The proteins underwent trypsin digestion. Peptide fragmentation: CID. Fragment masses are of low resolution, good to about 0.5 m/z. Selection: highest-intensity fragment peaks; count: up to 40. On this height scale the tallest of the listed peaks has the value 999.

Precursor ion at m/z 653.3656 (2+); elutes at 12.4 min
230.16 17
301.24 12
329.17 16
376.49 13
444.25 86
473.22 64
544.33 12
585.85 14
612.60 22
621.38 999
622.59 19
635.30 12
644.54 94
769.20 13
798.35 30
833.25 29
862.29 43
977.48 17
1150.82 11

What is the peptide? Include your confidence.
[TMT6plex]-VDGM[Oxidation]NAPK[TMT6plex]
Confidence: 0.99

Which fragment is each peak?
301.24 [a1] | 329.17 [b1] | 444.25 [b2] | 544.33 [y3] | 644.54 [p-H2O++] | 833.25 [b6] | 862.29 [y6]

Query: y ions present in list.
y3 and y6.